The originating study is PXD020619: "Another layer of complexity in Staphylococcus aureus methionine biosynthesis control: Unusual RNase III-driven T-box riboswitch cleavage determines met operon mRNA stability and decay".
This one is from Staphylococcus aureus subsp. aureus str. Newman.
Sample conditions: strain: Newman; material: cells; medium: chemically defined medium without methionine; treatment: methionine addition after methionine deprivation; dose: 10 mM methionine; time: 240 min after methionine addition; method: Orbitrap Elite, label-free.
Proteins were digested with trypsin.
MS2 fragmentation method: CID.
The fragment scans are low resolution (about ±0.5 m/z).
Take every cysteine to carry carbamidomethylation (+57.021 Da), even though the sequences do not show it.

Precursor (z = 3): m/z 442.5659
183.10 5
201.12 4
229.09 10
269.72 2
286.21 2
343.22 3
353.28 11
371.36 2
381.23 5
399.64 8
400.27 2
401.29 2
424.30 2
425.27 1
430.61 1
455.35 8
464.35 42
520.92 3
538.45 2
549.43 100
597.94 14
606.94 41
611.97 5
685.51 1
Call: LDGLELFHPER
Confidence in the match: 0.99
Formula: C60H92N16O18
Calculated monoisotopic mass: 1324.6776 Da
Mass error: -1.3 ppm
Matched intensity: 84%
Bond coverage: 6 of 10
Neutral mass: 1324.676 Da
Peak labels: 401.29: y3, 685.51: y5, 343.22: y5(2+), 464.35: y7(2+), 520.92: y8(2+), 549.43: y9(2+), 606.94: y10(2+), 229.09: b2, 455.35: y7-H2O(2+), 597.94: y10-H2O(2+), 381.23: b4-H2O